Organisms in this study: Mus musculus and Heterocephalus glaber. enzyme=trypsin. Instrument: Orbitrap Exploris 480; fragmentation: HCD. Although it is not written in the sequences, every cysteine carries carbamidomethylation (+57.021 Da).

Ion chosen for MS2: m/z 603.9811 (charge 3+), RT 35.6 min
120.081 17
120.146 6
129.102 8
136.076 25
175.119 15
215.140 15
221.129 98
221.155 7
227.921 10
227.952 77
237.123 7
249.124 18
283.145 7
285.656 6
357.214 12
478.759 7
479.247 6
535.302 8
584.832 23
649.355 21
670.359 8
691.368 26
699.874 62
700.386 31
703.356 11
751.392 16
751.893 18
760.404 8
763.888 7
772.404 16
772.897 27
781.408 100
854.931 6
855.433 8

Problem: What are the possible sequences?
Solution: TFYTEVLNEPERRR
Confidence in the match: 0.99

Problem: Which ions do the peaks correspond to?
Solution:
120.08: F immonium
136.08: Y immonium
175.12: y1+
221.13: a2+
249.12: b2+
357.21: y5++
478.76: y7++
535.30: y8++
584.83: y9++
649.36: y10++
691.37: y11-NH3++
699.87: y11++
772.40: y12-H2O++
772.90: y12-NH3++
781.41: y12++
854.93: y13++
855.43: y13++ M+1

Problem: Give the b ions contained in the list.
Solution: b2.

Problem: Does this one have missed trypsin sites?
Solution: Missed after R12 and R13; count 2.

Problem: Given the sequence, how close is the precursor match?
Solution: Expected m/z 603.9796; deviation +2.5 ppm.

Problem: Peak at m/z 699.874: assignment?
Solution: You are looking at y11++ at m/z 699.874, which corresponds to the last 11 residues (TEVLNEPERRR), charge 2+.